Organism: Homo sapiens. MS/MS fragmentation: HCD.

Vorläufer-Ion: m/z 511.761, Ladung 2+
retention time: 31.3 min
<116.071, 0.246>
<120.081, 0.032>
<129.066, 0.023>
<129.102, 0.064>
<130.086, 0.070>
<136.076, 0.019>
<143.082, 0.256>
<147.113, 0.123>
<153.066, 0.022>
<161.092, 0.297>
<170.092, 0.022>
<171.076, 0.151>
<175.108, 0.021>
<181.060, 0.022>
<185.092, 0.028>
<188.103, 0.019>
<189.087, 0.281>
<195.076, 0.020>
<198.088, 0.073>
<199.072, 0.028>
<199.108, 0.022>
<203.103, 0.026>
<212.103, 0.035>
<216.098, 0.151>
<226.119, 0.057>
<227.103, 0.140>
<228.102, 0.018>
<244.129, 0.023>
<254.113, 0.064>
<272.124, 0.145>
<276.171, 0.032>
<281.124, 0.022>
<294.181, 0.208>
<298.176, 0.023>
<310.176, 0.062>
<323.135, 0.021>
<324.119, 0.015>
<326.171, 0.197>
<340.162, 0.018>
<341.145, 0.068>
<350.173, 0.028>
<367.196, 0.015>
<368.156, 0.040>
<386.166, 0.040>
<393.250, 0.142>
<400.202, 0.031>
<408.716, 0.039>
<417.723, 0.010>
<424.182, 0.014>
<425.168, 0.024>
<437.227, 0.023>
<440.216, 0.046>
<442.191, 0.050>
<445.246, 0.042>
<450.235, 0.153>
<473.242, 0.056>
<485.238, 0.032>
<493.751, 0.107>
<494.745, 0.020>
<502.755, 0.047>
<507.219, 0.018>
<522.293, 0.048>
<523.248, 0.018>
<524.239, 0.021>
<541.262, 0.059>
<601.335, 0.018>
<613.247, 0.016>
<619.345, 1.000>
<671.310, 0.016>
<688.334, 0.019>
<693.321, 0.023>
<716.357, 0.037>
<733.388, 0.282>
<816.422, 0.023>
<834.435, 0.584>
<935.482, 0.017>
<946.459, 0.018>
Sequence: STTNPEVFK
How sure: firm
Modified residues: none
Calculated monoisotopic mass: 1021.5080 Da
Share of listed intensity explained: 75%
Bond coverage: 8 of 8
Protein: CUB domain-containing protein 1 (CDCP1, Q9H5V8)
Taxon: Homo sapiens
Neutral mass: 1021.507 Da
Ions assigned: F immonium at 120.081 | y1-H2O at 129.102 | y1-NH3 at 130.086 | y1 at 147.113 | a2 at 161.092 | b2-H2O at 171.076 | internal TT-CO at 175.108 | internal TT-H2O at 185.092 | internal TN-CO at 188.103 | b2 at 189.087 | internal TN-H2O at 198.088 | internal PE-CO at 199.108 | internal TT at 203.103 | internal NP at 212.103 | internal TN at 216.098 | internal PE at 227.103 | b3-H2O at 272.124 | y2-H2O at 276.171 | y2 at 294.181 | y5 2+ at 310.176 | internal NPE-H2O at 323.135 | internal PEV at 326.171 | internal NPE at 341.145 | y6 2+ at 367.196 | b4-H2O at 386.166 | y3 at 393.250 | y7-H2O 2+ at 408.716 | y7 2+ at 417.723 | internal NPEV at 440.216 | internal TNPE at 442.191 | internal PEVF at 473.242 | precursor-H2O 2+ at 502.755 | y4 at 522.293 | y5-H2O at 601.335 | b6-NH3 at 613.247 | y5 at 619.345 | y6-NH3 at 716.357 | y6 at 733.388 | y7-H2O at 816.422 | y7 at 834.435 | y8 at 935.482